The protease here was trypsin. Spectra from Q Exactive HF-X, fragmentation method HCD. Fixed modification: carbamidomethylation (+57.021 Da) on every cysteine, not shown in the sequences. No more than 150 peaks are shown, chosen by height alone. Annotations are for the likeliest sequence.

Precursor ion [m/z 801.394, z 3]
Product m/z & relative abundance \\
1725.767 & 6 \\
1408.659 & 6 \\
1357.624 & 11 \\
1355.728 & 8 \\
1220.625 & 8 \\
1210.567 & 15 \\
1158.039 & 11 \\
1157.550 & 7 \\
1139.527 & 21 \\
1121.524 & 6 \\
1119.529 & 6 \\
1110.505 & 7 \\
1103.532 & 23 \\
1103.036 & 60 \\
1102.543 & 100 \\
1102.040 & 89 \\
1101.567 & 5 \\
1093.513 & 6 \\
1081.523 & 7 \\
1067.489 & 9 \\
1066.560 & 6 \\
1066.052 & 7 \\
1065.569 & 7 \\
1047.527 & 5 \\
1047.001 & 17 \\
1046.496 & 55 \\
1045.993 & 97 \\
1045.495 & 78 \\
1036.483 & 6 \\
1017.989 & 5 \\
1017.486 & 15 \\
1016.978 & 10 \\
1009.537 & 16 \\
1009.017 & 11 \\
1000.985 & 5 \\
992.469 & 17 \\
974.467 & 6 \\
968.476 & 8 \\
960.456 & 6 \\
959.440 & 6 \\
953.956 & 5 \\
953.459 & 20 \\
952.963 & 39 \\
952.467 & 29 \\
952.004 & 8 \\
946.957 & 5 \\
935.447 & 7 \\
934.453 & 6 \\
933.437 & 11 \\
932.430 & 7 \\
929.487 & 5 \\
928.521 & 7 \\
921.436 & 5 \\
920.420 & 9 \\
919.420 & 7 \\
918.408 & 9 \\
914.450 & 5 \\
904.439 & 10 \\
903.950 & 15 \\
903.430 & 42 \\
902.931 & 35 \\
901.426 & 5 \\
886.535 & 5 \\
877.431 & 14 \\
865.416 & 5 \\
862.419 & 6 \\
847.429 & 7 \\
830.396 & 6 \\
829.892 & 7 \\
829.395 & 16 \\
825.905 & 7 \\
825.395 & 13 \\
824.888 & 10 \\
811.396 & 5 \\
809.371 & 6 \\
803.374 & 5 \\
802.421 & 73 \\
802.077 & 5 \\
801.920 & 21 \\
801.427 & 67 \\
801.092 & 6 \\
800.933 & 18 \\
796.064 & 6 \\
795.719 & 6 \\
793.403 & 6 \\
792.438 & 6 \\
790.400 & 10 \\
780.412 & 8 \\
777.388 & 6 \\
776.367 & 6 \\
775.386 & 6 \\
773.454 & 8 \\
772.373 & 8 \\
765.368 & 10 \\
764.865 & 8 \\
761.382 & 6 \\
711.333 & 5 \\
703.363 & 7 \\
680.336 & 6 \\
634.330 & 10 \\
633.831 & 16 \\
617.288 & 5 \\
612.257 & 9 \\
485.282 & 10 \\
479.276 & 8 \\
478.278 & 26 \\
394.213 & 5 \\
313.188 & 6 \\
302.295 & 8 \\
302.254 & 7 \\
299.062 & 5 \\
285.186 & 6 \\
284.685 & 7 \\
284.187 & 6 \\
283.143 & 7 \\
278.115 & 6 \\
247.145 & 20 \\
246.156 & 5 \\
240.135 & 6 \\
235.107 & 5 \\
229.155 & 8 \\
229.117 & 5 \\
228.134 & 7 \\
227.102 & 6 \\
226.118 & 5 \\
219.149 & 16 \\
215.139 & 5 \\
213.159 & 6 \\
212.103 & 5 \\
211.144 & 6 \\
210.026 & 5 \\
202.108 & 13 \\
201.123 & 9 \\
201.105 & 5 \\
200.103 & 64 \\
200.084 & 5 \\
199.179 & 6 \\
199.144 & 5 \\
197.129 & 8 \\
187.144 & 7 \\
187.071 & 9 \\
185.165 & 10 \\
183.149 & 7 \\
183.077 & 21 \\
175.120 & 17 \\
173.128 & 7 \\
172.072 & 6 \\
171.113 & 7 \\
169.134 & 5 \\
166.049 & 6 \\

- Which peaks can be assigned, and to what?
  175.120 y1, 478.278 y4, 680.336 y6, 633.831 y11^2, 829.395 y14^2, 902.931 y15^2, 952.467 y16^2, 1016.978 y17^2, 1045.495 y18^2, 1102.040 y19^2, 200.103 b2, 313.188 b3, 992.469 y9-NH3, 1093.513 y10-NH3, 1036.483 y18-H2O^2, 1157.550 y20-NH3^2, 183.077 b2-NH3, 795.719 parent-NH3^3, 201.105 b2 iso1, 634.330 y11^2 iso1, 829.892 y14^2 iso1, 830.396 y14^2 iso2, 903.430 y15^2 iso1, 952.963 y16^2 iso1, 953.459 y16^2 iso2, 953.956 y16^2 iso3, 1017.486 y17^2 iso1, 1017.989 y17^2 iso2, 1045.993 y18^2 iso1, 1046.496 y18^2 iso2, 1047.001 y18^2 iso3, 1102.543 y19^2 iso1, 1103.036 y19^2 iso2, 1103.532 y19^2 iso3

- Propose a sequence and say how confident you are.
  AQLGEVFEFDRTSLESDGVFR (high)